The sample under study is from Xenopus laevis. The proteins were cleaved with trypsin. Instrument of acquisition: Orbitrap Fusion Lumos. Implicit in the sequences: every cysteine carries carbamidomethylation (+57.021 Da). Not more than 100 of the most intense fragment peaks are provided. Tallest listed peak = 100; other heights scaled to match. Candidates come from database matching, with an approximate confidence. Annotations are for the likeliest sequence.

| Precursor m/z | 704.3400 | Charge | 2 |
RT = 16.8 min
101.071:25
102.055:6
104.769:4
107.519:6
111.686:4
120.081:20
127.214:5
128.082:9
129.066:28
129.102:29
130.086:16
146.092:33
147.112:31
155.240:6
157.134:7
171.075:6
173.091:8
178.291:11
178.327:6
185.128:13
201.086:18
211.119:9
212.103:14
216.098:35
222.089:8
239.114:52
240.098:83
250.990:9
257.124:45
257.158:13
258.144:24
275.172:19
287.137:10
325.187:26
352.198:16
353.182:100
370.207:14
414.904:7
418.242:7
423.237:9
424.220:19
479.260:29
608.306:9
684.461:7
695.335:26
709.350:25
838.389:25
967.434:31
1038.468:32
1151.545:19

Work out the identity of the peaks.
147.112 [y(1)]; 275.172 [y(2)]; 479.260 [y(4)]; 608.306 [y(5)]; 709.350 [y(6)]; 838.389 [y(7)]; 967.434 [y(8)]; 1038.468 [y(9)]; 1151.545 [y(10)]; 257.124 [b(2)]; 370.207 [b(3)]; 129.102 [y(1)-18]; 130.086 [y(1)-17]; 257.158 [y(2)-18]; 258.144 [y(2)-17]; 239.114 [b(2)-18]; 240.098 [b(2)-17]; 352.198 [b(3)-18]; 353.182 [b(3)-17]; 423.237 [b(4)-18]; 424.220 [b(4)-17]; 101.071 [a(1)]; 695.335 [p-18^2]; 157.134 [int(LA-28)]; 173.091 [int(AE-28)]; 185.128 [int(LA)]; 201.086 [int(AE)]; 102.055 [imm(E)]; 120.081 [imm(F)]

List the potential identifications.
QQLAEETEGFQK
Certainty: 99%

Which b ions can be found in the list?
b2 and b3.